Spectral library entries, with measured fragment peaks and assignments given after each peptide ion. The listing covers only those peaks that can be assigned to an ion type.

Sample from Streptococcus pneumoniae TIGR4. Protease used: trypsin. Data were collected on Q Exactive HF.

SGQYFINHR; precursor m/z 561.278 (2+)
86.10(56) = L/I immonium | 101.07(100) = Q immonium | 110.07(9) = H immonium |
117.07(20) = a2 | 120.08(23) = F immonium | 136.08(70) = Y immonium |
145.06(45) = b2 | 158.09(8) = y1-NH3 | 175.12(55) = y1 |
186.09(19) = internal-GQ | 245.13(11) = a3 | 273.12(66) = b3 |
295.15(7) = y2-NH3 | 312.18(22) = y2 | 409.19(11) = y3-NH3 |
426.22(54) = y3 | 436.18(8) = b4 | 539.30(69) = y4 |
686.37(79) = y5 | 849.44(47) = y6
ID confidence: confident, 99%

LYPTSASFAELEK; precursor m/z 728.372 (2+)
129.10(24) = y1-H2O | 136.08(100) = Y immonium | 147.11(23) = y1 |
171.11(66) = internal-PT-CO | 181.10(18) = internal-PT-H2O | 199.11(39) = internal-PT |
235.11(15) = internal-SF | 249.16(71) = a2 | 389.24(19) = y3 |
518.28(15) = y4 | 589.32(28) = y5 | 736.38(16) = y6 |
823.43(21) = y7 | 981.50(60) = y9 | 1082.53(44) = y10 |
1179.57(28) = y11
ID confidence: confident, 99%